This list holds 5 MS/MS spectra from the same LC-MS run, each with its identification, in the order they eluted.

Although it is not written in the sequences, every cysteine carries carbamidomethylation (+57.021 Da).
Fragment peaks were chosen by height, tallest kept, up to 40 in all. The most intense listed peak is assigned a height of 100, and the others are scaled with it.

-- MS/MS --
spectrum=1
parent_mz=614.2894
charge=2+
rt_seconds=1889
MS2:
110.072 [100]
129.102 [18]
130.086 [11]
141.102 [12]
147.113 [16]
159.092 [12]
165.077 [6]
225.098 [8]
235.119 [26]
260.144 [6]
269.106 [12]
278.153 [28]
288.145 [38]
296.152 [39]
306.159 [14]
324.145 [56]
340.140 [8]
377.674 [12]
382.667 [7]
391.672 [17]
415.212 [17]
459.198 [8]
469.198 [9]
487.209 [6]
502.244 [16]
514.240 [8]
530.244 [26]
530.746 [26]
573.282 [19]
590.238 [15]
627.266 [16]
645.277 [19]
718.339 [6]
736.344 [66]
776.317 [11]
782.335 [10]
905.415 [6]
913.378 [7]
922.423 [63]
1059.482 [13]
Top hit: APHWYASHMK 99%
Modified residues: none; Molecular formula: C57H78N16O13S; Share of listed intensity explained: 81%; Source protein: Prostaglandin E2 receptor EP3 subtype (PTGER3, P43115)
Ion assignments:
m/z 147.113: y1
m/z 278.153: y2
m/z 415.212: y3
m/z 502.244: y4
m/z 573.282: y5
m/z 736.344: y6
m/z 922.423: y7
m/z 1059.482: y8
m/z 530.244: y8^2
m/z 306.159: b3
m/z 129.102: y1-H2O
m/z 130.086: y1-NH3
m/z 260.144: y2-H2O
m/z 718.339: y6-H2O
m/z 288.145: b3-H2O
m/z 141.102: a2
m/z 225.098: int. SH
m/z 235.119: int. PH
m/z 269.106: int. HM
m/z 296.152: int. HW-CO
m/z 324.145: int. HW
m/z 459.198: int. YASH
m/z 487.209: int. HWY
m/z 110.072: imm H
m/z 159.092: imm W
m/z 530.746: y8^2 M+1

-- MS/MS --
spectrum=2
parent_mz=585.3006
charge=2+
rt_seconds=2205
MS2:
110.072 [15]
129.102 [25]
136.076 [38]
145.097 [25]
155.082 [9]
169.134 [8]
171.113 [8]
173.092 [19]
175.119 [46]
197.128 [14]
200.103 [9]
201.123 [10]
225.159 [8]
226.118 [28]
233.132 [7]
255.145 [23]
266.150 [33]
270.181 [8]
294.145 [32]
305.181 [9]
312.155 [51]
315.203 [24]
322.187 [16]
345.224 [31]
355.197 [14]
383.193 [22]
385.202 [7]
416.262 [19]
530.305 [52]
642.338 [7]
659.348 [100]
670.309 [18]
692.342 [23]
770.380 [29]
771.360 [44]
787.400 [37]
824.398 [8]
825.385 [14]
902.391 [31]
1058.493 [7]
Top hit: [-17.0265]-QSLAQENAGLR 99%
Modified residues: cyclisation to pyroglutamate on the N-terminus; Molecular formula: C48H80N16O18; Share of listed intensity explained: 50%; Source protein: Protein Hook homolog 2 (HOOK2, Q96ED9)
Ion assignments:
m/z 175.119: y1
m/z 345.224: y3
m/z 416.262: y4
m/z 530.305: y5
m/z 659.348: y6
m/z 787.400: y7
m/z 312.155: b3
m/z 383.193: b4
m/z 770.380: y7-NH3
m/z 385.202: y7-H2O^2
m/z 294.145: b3-H2O
m/z 355.197: a4
m/z 171.113: int. GL
m/z 200.103: int. AQ
m/z 201.123: int. SL

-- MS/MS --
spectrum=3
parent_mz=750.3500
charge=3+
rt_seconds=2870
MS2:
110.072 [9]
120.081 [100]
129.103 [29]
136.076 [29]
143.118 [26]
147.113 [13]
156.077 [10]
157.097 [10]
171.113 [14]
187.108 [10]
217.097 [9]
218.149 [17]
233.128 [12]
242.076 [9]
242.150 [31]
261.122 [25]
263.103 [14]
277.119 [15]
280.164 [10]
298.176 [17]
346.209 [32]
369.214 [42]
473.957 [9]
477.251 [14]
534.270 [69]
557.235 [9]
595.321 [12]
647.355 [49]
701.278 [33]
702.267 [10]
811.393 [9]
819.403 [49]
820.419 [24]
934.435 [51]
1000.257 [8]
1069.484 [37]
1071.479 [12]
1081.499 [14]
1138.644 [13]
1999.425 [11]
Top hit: SPLAPSEGAGSDVFDGDLGMGAAK 99%
Modified residues: none; Molecular formula: C95H149N25O36S; Share of listed intensity explained: 66%; Source protein: Receptor tyrosine-protein kinase erbB-2 (ERBB2, P04626)
Ion assignments:
m/z 147.113: y1
m/z 218.149: y2
m/z 346.209: y4
m/z 477.251: y5
m/z 534.270: y6
m/z 647.355: y7
m/z 819.403: y9
m/z 934.435: y10
m/z 1081.499: y11
m/z 298.176: b3
m/z 369.214: b4
m/z 1069.484: b12
m/z 129.103: y1-H2O
m/z 280.164: b3-H2O
m/z 157.097: a2
m/z 143.118: int. LG-CO
m/z 171.113: int. LG
m/z 263.103: int. FD
m/z 120.081: imm F

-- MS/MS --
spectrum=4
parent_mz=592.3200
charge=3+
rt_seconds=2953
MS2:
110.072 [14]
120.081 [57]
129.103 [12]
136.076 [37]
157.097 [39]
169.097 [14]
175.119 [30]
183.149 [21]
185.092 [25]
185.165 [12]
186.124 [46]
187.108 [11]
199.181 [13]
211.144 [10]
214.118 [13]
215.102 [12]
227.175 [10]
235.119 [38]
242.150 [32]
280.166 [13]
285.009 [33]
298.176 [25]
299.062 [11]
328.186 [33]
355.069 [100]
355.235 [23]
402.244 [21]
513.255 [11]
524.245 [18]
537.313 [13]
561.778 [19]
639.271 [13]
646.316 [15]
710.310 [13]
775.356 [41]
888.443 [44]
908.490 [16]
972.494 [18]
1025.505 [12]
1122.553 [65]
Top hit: SPLLQLPHIEEDNLR selected as M+1 90%
Modified residues: none; Molecular formula: C78H128N22O25; Share of listed intensity explained: 40%; Source protein: Translocation protein SEC63 homolog (SEC63, Q9UGP8)
Ion assignments:
m/z 175.119: y1
m/z 402.244: y3
m/z 646.316: y5
m/z 775.356: y6
m/z 888.443: y7
m/z 1025.505: y8
m/z 513.255: y8^2
m/z 1122.553: y9
m/z 561.778: y9^2
m/z 185.092: b2
m/z 298.176: b3
m/z 280.166: b3-H2O
m/z 157.097: a2
m/z 355.235: int. LLQ
m/z 110.072: imm H

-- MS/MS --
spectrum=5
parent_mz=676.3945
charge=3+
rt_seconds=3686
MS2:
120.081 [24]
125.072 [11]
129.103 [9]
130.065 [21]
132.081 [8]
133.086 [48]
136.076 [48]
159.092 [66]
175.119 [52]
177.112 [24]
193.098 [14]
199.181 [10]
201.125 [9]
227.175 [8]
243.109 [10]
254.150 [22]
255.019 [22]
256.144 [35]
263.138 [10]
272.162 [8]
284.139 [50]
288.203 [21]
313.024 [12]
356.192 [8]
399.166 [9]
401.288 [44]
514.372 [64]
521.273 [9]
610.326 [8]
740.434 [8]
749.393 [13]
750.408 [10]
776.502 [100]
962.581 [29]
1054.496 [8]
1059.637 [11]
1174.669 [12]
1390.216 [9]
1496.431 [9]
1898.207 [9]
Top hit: LASLNQILDPWVYLLLR 99%
Modified residues: none; Molecular formula: C97H155N23O24; Share of listed intensity explained: 71%; Source protein: Prostaglandin E2 receptor EP3 subtype (PTGER3, P43115)
Ion assignments:
m/z 175.119: y1
m/z 288.203: y2
m/z 401.288: y3
m/z 514.372: y4
m/z 776.502: y6
m/z 962.581: y7
m/z 1059.637: y8
m/z 1174.669: y9
m/z 272.162: b3
m/z 740.434: b7
m/z 254.150: b3-H2O
m/z 610.326: b6-NH3
m/z 199.181: int. IL-CO
m/z 201.125: int. SL
m/z 227.175: int. IL
m/z 243.109: int. NQ
m/z 256.144: int. PW-CO
m/z 263.138: int. VY
m/z 284.139: int. PW
m/z 356.192: int. LNQ
m/z 399.166: int. DPW
m/z 136.076: imm Y
m/z 159.092: imm W

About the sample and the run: The sample derives from Homo sapiens. Protein cleavage by trypsin. Fragmentation type: HCD.